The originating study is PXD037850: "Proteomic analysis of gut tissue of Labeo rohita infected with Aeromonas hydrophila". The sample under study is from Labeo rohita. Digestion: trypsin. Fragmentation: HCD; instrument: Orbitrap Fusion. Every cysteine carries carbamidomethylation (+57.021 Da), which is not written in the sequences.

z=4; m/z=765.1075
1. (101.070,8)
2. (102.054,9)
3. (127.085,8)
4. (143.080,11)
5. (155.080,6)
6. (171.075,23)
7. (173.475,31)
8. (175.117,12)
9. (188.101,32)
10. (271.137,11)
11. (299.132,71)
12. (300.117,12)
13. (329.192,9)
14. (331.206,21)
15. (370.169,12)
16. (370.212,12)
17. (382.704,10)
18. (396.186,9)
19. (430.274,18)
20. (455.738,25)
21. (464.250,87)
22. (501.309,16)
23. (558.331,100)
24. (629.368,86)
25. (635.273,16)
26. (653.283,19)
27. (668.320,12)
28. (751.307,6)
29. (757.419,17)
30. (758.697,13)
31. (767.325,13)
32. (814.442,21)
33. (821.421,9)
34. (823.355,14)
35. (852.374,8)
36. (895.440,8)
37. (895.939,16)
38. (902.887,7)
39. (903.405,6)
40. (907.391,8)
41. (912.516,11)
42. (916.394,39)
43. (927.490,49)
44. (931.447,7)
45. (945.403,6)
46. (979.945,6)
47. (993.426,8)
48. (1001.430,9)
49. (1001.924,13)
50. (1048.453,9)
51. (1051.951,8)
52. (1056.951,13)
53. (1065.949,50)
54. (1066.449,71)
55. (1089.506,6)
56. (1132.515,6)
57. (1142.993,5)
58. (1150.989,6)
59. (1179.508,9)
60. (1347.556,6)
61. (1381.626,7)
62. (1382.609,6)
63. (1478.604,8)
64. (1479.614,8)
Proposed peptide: GPSGPP[+15.9949]GSP[+15.9949]GPQGFQGHAGEP[+15.9949]GEP[+15.9949]GQAGAVGVR
Match probability: 0.65
Alternatives: other, probability 0.35
Neutral mass: 3056.401 Da
Peak labels: y1 at 175.117, y3 at 331.206, y4 at 430.274, y5 at 501.309, y6 at 558.331, y7 at 629.368, y8 at 757.419, y9 at 814.442, y10 at 927.490, y10^2+ at 464.250, b2 at 155.080, b4 at 299.132, b5 at 396.186, b8 at 653.283, b10 at 823.355, b12 at 1048.453, b20^2+ at 916.394, b22^2+ at 1001.430, b23^2+ at 1065.949, b25^2+ at 1150.989, y10-NH3^2+ at 455.738, b8-H2O at 635.273, b20-H2O^2+ at 907.391, b23-H2O^2+ at 1056.951, a2 at 127.085, a4 at 271.137, internal P[+15.9949]G-CO at 143.080, internal P[+15.9949]G at 171.075, internal GEP[+15.9949] at 300.117, internal P[+15.9949]GQA at 370.169, Imm-Q at 101.070, Imm-E at 102.054, b22^2+ M+1 at 1001.924, b23^2+ M+1 at 1066.449